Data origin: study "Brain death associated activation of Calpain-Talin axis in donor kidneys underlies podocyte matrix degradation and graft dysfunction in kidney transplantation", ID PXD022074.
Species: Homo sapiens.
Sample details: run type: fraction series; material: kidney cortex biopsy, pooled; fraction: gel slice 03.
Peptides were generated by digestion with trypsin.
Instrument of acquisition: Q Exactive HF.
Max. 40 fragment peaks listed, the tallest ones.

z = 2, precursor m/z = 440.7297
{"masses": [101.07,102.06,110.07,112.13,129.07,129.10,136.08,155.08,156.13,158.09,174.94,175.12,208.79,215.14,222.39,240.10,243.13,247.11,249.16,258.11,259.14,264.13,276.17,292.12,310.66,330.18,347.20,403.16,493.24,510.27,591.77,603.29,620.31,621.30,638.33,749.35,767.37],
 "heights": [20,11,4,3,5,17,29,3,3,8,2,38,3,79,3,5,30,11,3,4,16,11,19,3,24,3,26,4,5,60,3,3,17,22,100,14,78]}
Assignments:
638.33	y5
215.14	a2
767.37	y6
510.27	y4
175.12	y1
243.13	b2
136.08	imm. Y
347.20	y3
310.66	y5-H2O^2+
621.30	y5-NH3
101.07	imm. Q
276.17	y2
620.31	y5-H2O
259.14	y2-NH3
749.35	y6-H2O
102.06	imm. E
158.09	y1-NH3
240.10	int EQ-H2O
493.24	y4-NH3
258.11	int EQ
330.18	y3-NH3
Best match: IEQYATR (prob. 99%)
Mass error: -0.2 ppm | Intensity explained: 88% | Bond coverage: 6 of 6 | Protein match: Utrophin (UTRN, P46939) | Location: 3194-3200 | Order taken from the database: none